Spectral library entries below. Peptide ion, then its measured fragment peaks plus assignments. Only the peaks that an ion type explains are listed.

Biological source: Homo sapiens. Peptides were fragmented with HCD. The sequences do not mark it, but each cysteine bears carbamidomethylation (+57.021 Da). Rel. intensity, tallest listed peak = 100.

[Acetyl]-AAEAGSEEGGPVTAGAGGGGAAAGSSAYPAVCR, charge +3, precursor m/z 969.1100
102.055(3) <imm E>
155.081(3) <int(GP)>
173.091(3) <int(TA)>
175.119(13) <y(1)>
185.093(29) <b(2)>
201.087(32) <int(AE)>
212.103(3) <int(GGP)>
216.097(2) <int(AGS)>
272.126(4) <int(AEA)>
286.141(3) <a(3)>
314.135(69) <b(3)>
329.144(3) <int(AEAG)>
335.150(21) <y(2)>
357.178(5) <a(4)>
385.173(60) <b(4)>
424.184(5) <b(5)-H2O>
442.195(44) <b(5)>
501.232(4) <a(6)>
511.218(17) <b(6)-H2O>
529.223(15) <b(6)>
585.285(4) <y(5)-NH3>
602.309(100) <y(5)>
640.259(24) <b(7)-H2O>
658.270(3) <b(7)>
765.371(44) <y(6)>
769.298(3) <b(8)-H2O>
787.308(4) <b(8)>
818.885(2) <y(19)++>
826.323(3) <b(9)-H2O>
836.411(28) <y(7)>
844.330(4) <b(9)>
901.354(4) <b(10)>
923.438(25) <y(8)>
1002.969(4) <y(23)++>
1010.473(23) <y(9)>
1067.497(77) <y(10)>
1079.467(4) <b(12)-H2O>
1138.532(35) <y(11)>
1209.564(22) <y(12)>
1251.550(3) <b(14)-H2O>
1252.569(4) <y(29)-NH3++>
1337.625(5) <y(14)>
1394.663(3) <y(15)>
1508.688(17) <y(17)>
1636.736(15) <y(19)>
1707.787(7) <y(20)>
1808.830(8) <y(21)>
Est. probability: 99%

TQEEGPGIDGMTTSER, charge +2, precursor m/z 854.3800
127.087(5) <int(GP-CO)>
155.082(6) <int(GP)>
158.093(5) <y(1)-NH3>
171.077(4) <int(TS-H2O)>
175.119(35) <y(1)>
189.087(4) <int(TS)>
202.119(4) <a(2)>
212.103(9) <b(2)-H2O>
213.087(16) <b(2)-NH3>
230.114(71) <b(2)>
258.107(7) <int(QE)>
268.164(6) <int(PGI)>
341.147(7) <b(3)-H2O>
342.130(4) <b(3)-NH3>
359.156(29) <b(3)>
383.194(7) <int(PGID)>
391.196(8) <y(3)>
492.244(16) <y(4)>
582.273(8) <y(11)++>
593.288(19) <y(5)>
724.323(5) <y(6)>
781.350(88) <y(7)>
896.380(100) <y(8)>
1009.466(21) <y(9)>
1066.478(16) <y(10)>
1163.537(80) <y(11)>
1220.560(89) <y(12)>
1349.617(38) <y(13)>
1478.652(38) <y(14)>
Est. probability: 99%

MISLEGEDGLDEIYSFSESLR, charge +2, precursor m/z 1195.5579
173.129(34) <int(IS-CO)>
175.119(33) <y(1)>
183.114(5) <int(IS-H2O)>
187.072(12) <int(EG)>
201.123(46) <int(IS)>
215.139(6) <int(LE-CO)>
217.137(93) <a(2)>
243.134(16) <int(LE)>
245.132(42) <b(2)>
312.155(13) <int(SLE-H2O)>
314.154(73) <b(3)-H2O>
330.166(27) <int(SLE)>
332.164(62) <b(3)>
358.161(6) <int(LDE)>
375.235(24) <y(3)>
387.188(9) <int(SLEG)>
417.255(12) <a(4)>
427.237(24) <b(4)-H2O>
445.248(8) <b(4)>
504.280(17) <y(4)>
591.309(42) <y(5)>
613.306(6) <b(6)-H2O>
738.378(25) <y(6)>
825.410(83) <y(7)>
988.473(100) <y(8)>
1101.556(45) <y(9)>
1230.598(67) <y(10)>
1345.628(61) <y(11)>
1515.731(97) <y(13)>
1630.760(59) <y(14)>
1759.792(27) <y(15)>
1816.826(83) <y(16)>
1945.855(35) <y(17)>
Est. probability: 99%